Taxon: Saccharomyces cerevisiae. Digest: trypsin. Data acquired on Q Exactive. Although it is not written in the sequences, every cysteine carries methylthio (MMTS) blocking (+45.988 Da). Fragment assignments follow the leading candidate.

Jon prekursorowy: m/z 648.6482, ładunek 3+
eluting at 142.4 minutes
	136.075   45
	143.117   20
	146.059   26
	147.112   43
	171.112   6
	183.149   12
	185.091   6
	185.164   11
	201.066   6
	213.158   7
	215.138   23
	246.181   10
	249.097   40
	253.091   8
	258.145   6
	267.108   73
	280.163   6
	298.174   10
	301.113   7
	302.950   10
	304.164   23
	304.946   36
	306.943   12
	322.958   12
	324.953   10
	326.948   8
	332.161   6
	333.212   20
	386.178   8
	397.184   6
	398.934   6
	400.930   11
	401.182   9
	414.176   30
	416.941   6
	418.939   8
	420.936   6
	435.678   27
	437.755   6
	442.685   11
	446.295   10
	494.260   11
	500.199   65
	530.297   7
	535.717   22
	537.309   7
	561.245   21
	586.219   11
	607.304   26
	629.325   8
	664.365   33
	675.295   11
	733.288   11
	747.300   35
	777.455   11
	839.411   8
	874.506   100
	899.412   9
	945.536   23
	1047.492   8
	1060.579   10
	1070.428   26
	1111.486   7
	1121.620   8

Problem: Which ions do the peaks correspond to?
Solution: y1 +K 147.112; y2 +V 246.181; y3 +S 333.212; y4 +L 446.295; y6 +SM 664.365; y7 +L 777.455; y8 +P 874.506; y8++ 437.755; y9 +A 945.536; y10 +D 1060.579; y15++ 839.411; b2 +[Acetyl]-SH 267.108; b3 +F 414.176; b4 +F 561.245; b6 +AD 747.300; b7++ +H 442.685; b8++ +D 500.199; b9 +A 1070.428; b9++ 535.717; b16++ 899.412; y4-NH3++ 215.138; y5-H2O++ 280.163; b2-H2O 249.097; b12-H2O++ 675.295; a3 386.178; internal DH 253.091; internal PLS 298.174; internal LSM 332.161; internal PLSMLS 629.325

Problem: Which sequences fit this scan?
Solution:
  [Acetyl]-SHFFADHDAPLSMLSVK (99%)

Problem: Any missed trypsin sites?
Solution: No.

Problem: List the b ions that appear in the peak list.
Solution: b2, b3, b4, b6, b7, b8, b9 and b16.